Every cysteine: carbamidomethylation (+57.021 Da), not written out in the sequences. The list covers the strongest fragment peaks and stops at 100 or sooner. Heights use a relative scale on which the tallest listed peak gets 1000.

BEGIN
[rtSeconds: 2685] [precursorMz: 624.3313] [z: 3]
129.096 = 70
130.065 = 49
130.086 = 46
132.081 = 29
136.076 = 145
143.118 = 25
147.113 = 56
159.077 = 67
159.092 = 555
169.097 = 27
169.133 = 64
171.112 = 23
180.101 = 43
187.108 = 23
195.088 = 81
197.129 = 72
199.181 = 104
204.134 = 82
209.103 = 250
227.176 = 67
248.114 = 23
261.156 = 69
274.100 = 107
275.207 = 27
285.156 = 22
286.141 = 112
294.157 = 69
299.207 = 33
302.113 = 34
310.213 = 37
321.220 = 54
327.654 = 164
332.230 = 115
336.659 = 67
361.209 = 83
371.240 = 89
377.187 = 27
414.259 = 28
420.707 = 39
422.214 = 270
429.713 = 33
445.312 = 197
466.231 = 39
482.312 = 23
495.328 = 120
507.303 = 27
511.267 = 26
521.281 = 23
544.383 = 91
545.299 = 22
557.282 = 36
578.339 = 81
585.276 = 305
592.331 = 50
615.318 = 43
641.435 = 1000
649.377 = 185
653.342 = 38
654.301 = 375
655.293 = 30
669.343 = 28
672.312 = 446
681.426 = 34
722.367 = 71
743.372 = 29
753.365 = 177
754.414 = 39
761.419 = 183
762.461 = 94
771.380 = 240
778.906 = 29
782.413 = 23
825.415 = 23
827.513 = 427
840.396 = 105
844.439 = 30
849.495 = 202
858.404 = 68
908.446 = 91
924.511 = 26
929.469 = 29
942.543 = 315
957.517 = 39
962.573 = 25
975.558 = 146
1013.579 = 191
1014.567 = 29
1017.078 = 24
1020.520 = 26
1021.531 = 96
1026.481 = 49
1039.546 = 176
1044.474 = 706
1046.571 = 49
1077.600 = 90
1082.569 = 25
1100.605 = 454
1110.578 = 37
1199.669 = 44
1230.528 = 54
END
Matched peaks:
- 130.086: y1-NH3
- 136.076: immonium Y
- 147.113: y1
- 159.077: SA internal
- 159.092: immonium W
- 169.097: SV-H2O internal
- 169.133: PV-CO internal
- 187.108: SV internal
- 195.088: b2
- 197.129: PV internal
- 275.207: y2
- 285.156: GVQ internal
- 294.157: b3
- 299.207: LGK internal
- 302.113: DW internal
- 310.213: PVL internal
- 321.220: y6++
- 327.654: b6-H2O++
- 332.230: y3
- 336.659: b6++
- 377.187: b7-H2O++
- 414.259: y7++
- 420.707: b8-H2O++
- 422.214: b4
- 429.713: b8++
- 445.312: y4
- 495.328: PVLGK internal
- 544.383: y5
- 557.282: a5
- 585.276: b5
- 641.435: y6
- 654.301: b6-H2O
- 655.293: b6-NH3
- 672.312: b6
- 753.365: b7-H2O
- 771.380: b7
- 827.513: y7
- 840.396: b8-H2O
- 858.404: b8
- 942.543: y8
- 1013.579: y9
- 1044.474: b10
- 1100.605: y10
- 1199.669: y11
Hits:
#1 HGVQYSVSADWPVLGKK 0.99
PTMs: none | Molecular formula: C86H131N23O24 | Calculated monoisotopic mass: 1869.9737 Da | Mass error: -0.9 ppm | Protein match: Isoleucine--tRNA ligase, cytoplasmic (SMACR_07812, A0A8S8ZH26) | Position in protein: 885-901 | Protein's organism: Sordaria macrospora | Residues the ladder does not order: H1-G2
Probable second peptide in the scan: VADLSLAAFGRK/2 at m/z 624.36, with b2 171.112, b3 286.141, y4 507.303, y5 578.339, y6 649.377, y7 762.461, y8 849.495, y9 962.573, y10 1077.600

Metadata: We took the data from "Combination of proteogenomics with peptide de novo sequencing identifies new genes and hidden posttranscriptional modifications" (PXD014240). The material is from Sordaria macrospora. Conditions of this sample: strain: R19027 (wild type); genotype: wild type; genome: PRJNA391581; material: mycelium; time: 7 days; medium: BMM liquid medium; method: trypsin digestion, pH 8. Protease used: trypsin.